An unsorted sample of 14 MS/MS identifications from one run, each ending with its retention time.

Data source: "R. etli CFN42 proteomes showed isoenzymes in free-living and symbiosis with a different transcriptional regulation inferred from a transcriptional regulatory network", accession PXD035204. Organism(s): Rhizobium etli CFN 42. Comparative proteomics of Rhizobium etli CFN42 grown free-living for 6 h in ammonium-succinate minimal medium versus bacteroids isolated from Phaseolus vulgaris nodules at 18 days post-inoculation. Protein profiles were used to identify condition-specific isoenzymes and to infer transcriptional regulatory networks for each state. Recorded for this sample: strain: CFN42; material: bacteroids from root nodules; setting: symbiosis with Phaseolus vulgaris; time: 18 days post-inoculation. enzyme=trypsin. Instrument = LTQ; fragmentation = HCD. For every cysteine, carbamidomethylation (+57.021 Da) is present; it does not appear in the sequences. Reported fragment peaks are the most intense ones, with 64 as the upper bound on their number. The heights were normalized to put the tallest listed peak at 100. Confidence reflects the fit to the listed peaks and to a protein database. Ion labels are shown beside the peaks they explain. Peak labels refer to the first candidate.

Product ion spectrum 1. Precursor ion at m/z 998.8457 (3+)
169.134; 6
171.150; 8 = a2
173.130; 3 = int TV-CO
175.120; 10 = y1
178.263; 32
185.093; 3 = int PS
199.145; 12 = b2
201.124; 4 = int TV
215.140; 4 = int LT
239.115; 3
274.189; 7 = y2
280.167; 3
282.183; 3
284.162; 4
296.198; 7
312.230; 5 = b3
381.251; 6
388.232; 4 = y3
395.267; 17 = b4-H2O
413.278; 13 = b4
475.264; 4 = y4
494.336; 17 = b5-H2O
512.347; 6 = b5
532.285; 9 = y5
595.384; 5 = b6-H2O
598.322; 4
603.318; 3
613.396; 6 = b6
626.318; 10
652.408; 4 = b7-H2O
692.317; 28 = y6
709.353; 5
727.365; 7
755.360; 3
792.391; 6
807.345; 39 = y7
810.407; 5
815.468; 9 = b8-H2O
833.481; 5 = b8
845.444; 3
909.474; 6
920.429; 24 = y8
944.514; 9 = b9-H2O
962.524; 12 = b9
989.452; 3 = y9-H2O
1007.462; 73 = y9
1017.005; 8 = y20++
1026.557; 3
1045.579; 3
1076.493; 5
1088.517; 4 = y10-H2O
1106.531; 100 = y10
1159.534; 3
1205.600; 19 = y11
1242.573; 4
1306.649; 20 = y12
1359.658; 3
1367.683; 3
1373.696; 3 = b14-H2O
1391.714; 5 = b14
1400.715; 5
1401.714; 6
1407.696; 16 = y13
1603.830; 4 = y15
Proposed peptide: VVLTVTGYEPSTSGPVTTVVSLDCGSNVR
Confidence: 0.99
Recorded at 162.2 min

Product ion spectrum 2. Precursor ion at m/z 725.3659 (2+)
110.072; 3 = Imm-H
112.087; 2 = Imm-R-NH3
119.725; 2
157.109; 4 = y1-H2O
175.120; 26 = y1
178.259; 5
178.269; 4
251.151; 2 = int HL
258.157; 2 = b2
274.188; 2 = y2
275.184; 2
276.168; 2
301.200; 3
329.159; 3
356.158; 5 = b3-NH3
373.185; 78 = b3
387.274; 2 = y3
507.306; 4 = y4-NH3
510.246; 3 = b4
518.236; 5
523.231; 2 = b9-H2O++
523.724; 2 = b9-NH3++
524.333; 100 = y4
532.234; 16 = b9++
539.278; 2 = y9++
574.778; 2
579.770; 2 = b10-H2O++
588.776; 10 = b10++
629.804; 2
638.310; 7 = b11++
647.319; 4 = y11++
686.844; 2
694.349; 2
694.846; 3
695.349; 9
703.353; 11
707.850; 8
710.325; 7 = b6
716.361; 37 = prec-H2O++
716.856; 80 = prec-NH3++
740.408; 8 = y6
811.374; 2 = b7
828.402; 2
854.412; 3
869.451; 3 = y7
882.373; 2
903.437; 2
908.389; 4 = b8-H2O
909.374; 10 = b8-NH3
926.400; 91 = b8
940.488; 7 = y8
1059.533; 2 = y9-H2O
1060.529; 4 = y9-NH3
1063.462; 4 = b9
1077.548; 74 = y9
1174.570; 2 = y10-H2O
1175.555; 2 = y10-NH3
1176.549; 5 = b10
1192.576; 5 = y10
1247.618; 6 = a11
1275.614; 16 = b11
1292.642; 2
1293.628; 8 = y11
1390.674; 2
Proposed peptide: RTDHAETDHLVR
Confidence: 0.99
Recorded at 28.4 min

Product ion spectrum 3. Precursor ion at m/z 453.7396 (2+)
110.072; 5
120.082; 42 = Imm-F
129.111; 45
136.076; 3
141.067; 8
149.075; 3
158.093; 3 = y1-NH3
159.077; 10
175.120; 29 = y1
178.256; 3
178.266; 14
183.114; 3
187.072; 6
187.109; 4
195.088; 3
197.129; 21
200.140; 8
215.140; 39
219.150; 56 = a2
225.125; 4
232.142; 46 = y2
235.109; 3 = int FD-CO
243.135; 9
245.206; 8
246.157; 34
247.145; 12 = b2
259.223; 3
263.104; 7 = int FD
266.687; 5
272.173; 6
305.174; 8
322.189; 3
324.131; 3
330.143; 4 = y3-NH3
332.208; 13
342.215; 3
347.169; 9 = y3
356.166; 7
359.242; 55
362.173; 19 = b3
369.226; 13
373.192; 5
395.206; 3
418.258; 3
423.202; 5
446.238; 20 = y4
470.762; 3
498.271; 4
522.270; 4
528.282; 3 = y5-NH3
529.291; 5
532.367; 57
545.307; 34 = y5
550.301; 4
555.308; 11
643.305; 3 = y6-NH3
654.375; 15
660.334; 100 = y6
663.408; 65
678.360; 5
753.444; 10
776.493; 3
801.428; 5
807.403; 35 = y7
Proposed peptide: VFDVVDGR
Confidence: 0.99
Probable co-eluting peptide: GEVEGHVVWPPR [z=3] - b2 187.072, y2 272.173, y3 369.226, y4 555.308, y5 654.375, y6 753.444
Recorded at 78.9 min

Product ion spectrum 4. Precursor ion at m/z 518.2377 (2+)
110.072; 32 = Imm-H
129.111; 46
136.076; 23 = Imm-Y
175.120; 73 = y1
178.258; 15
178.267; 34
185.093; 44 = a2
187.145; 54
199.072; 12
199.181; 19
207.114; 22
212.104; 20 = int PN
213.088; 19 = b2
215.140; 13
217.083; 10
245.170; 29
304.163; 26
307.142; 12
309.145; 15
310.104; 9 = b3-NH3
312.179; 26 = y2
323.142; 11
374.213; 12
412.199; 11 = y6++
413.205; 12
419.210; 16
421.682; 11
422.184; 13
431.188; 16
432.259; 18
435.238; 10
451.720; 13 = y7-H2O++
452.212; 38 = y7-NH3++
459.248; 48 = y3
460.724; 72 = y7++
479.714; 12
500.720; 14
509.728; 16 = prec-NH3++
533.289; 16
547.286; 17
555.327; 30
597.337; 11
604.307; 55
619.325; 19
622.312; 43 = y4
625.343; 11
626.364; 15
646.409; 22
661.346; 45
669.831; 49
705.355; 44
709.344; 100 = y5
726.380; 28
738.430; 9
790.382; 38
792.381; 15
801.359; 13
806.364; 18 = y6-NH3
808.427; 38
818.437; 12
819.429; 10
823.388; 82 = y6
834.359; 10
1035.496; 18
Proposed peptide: DPNSYFHR
Confidence: 0.99
Recorded at 48.3 min

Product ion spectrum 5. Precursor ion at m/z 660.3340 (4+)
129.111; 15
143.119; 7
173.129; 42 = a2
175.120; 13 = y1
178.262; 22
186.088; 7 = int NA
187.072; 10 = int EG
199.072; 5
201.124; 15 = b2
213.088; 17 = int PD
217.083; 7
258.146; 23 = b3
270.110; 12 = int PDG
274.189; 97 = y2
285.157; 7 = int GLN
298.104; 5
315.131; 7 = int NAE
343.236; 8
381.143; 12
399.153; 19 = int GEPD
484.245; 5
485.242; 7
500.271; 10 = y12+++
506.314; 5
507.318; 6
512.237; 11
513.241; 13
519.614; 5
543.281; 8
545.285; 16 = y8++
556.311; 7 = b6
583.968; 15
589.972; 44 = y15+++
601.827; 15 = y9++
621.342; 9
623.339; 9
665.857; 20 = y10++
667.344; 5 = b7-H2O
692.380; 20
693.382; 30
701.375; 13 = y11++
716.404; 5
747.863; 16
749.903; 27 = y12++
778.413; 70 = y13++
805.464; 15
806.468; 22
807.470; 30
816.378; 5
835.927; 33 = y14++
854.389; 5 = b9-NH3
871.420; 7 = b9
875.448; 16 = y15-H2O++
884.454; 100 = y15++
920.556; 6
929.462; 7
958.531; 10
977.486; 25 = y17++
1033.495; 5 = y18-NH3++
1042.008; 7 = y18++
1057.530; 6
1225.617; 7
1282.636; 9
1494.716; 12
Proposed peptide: SLGLNAEGEPDGPAQLYFRPHDVR
Confidence: 0.99
Recorded at 119.7 min

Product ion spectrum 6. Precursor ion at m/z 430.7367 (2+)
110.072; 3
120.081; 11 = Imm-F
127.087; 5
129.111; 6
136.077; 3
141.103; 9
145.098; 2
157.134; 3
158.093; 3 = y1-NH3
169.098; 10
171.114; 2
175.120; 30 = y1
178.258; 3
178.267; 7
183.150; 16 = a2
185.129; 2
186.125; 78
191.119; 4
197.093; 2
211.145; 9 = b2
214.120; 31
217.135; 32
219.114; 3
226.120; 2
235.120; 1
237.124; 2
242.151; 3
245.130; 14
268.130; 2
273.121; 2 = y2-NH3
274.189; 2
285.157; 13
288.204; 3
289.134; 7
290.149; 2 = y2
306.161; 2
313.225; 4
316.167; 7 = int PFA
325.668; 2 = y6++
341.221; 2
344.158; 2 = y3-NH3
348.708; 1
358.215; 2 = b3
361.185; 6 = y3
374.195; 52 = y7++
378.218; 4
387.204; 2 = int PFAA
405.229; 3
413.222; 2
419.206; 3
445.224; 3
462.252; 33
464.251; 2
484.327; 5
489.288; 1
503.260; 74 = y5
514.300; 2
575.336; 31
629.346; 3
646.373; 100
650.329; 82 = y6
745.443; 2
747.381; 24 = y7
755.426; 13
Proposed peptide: LPFAAADR
Confidence: 0.99
Probable co-eluting peptide: NVAIGVMR [z=2] - b2 214.120, b3 285.157, y2 306.161, y3 405.229, y4 462.252, y5 575.336, y6 646.373, y7 745.443
Recorded at 69.1 min

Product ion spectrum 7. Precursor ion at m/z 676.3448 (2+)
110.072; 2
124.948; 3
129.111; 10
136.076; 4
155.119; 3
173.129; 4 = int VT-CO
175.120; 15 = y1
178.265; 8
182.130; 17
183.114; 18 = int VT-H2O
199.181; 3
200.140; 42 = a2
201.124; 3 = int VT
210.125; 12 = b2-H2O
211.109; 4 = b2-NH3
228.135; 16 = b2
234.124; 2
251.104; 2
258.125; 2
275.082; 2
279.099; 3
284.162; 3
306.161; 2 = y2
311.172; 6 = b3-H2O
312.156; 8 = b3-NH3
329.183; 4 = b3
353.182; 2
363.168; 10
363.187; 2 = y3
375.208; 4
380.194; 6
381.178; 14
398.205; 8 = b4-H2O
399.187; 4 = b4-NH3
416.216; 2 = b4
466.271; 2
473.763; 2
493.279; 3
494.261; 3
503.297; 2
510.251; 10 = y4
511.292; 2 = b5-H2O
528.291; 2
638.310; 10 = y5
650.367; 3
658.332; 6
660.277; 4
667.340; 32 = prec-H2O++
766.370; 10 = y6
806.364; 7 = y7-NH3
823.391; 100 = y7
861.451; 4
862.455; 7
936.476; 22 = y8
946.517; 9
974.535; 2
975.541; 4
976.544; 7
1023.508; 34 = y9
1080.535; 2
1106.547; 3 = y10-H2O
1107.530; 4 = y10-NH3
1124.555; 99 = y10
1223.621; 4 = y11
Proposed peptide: QVTSIGQQFGMR
Confidence: 0.99
Recorded at 95.7 min

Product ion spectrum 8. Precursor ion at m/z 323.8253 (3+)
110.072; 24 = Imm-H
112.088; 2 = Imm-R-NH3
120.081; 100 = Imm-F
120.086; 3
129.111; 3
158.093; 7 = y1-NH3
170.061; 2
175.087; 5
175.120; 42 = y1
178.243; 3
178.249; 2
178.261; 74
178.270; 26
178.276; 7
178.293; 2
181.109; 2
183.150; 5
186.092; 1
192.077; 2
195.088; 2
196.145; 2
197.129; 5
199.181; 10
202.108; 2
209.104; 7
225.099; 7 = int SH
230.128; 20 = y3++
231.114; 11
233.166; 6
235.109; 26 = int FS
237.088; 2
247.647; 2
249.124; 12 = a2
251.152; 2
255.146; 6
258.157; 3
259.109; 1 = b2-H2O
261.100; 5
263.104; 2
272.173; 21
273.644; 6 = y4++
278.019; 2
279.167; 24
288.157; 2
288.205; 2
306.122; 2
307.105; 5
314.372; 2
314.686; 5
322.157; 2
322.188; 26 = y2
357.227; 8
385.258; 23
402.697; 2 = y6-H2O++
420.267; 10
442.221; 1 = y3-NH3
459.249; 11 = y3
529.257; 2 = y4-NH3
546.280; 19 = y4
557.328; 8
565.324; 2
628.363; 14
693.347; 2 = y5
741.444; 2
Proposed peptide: FEFSHFR
Confidence: 0.98
Recorded at 74.1 min

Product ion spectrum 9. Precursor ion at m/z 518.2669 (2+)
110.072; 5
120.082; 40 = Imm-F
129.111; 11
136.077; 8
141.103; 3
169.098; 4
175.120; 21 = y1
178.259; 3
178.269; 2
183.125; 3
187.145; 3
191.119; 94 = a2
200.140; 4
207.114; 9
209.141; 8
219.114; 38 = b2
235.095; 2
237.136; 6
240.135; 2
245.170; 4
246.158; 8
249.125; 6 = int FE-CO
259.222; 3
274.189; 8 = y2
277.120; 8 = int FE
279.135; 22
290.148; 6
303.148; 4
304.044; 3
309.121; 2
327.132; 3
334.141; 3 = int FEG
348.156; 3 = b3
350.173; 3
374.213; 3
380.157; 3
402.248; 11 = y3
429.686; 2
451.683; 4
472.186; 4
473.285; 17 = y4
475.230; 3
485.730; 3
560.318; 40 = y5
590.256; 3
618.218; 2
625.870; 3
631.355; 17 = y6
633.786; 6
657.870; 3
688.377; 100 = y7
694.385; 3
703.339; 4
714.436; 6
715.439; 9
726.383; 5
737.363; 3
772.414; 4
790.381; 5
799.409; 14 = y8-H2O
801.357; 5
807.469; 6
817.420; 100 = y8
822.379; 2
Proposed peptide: AFEGASAQVR
Confidence: 0.99
Recorded at 45.1 min

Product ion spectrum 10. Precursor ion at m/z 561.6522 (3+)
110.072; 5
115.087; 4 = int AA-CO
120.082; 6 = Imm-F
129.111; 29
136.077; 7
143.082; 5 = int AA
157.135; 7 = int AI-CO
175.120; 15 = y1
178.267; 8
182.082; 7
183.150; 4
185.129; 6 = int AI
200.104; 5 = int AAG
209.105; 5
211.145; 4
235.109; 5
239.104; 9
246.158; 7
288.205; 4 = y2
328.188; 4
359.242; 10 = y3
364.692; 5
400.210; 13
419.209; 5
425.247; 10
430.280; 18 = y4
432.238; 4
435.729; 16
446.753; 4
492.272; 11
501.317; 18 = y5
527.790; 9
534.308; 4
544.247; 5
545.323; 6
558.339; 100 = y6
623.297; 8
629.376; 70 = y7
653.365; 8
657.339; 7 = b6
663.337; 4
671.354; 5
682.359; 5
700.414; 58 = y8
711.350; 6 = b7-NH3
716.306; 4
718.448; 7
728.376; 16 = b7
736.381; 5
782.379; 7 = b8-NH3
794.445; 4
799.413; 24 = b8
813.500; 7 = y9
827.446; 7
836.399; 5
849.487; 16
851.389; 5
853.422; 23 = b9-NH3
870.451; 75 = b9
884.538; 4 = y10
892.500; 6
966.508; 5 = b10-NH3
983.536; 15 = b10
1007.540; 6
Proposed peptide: APFNLNAAAIAAGAAAIR
Confidence: 0.98
Recorded at 160.9 min

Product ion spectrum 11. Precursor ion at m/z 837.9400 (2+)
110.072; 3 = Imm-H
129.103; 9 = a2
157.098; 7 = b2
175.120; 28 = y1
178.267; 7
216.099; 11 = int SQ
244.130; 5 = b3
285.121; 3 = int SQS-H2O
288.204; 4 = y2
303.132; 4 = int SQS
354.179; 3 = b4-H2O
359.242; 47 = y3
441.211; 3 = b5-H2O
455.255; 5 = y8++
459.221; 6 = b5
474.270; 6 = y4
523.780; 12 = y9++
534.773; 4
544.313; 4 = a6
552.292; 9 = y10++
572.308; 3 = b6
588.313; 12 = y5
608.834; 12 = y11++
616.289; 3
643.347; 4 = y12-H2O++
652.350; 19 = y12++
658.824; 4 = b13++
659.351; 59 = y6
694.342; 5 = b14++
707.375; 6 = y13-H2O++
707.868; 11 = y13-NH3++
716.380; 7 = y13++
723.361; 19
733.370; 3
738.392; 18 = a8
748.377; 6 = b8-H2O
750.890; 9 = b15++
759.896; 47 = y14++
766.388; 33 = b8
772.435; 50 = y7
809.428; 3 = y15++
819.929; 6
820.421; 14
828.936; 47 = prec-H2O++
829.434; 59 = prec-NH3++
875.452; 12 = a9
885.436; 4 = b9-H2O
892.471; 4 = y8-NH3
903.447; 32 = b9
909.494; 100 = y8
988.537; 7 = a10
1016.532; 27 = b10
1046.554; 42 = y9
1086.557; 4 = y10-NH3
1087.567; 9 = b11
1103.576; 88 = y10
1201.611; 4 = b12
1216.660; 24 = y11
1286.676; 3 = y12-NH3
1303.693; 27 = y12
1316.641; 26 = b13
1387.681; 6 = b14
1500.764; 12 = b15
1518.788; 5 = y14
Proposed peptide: GVSQSLGHHIANDAIR
Confidence: 0.99
Recorded at 56.0 min

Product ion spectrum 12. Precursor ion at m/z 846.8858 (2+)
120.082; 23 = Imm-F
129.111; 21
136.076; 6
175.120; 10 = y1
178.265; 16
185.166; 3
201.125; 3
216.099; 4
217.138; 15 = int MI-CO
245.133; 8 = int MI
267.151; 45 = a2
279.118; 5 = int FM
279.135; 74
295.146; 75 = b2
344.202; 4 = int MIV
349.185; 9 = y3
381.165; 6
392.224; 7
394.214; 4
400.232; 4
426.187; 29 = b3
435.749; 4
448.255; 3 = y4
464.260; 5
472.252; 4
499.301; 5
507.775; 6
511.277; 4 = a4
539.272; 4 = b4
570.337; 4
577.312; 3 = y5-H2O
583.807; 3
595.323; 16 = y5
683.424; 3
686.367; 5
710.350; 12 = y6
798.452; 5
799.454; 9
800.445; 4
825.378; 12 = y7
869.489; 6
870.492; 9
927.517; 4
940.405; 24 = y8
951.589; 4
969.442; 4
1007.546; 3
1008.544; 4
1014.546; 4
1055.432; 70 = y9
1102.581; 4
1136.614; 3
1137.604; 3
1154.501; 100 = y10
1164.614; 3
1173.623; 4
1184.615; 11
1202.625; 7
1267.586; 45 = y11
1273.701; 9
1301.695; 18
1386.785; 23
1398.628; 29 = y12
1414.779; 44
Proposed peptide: FFMIVDDDDFVSSR
Confidence: 0.99
Recorded at 166.1 min

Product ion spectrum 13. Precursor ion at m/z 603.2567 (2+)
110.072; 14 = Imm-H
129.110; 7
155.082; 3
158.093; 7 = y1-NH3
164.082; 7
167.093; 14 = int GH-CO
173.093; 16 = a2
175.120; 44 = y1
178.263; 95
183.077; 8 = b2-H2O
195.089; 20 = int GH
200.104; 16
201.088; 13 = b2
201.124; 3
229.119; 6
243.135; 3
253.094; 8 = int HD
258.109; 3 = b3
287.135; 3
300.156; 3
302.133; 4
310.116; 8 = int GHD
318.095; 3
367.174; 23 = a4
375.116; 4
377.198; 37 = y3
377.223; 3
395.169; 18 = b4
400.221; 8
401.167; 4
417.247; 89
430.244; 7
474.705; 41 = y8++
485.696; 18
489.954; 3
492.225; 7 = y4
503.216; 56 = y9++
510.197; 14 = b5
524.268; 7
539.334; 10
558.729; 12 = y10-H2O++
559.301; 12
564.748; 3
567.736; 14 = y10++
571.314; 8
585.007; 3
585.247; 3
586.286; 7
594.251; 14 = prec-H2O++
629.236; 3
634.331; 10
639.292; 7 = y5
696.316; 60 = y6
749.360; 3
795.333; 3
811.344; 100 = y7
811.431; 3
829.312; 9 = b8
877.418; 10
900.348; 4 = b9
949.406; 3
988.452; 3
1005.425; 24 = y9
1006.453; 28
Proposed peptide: AEGHDGFDAMR
Confidence: 0.99
Recorded at 44.1 min

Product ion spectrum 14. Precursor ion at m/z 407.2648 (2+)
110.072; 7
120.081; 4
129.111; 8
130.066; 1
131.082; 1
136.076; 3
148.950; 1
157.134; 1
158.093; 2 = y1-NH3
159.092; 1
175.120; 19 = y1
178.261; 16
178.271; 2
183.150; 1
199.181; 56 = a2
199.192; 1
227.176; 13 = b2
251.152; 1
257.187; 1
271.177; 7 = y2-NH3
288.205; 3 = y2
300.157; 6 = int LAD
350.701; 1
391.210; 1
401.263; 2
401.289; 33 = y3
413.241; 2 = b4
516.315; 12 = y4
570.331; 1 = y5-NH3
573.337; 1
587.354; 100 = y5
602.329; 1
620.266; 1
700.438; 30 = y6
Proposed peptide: LLADILR
Confidence: 0.85
Close rivals: LLADLIR, probability 0.10
Recorded at 115.6 min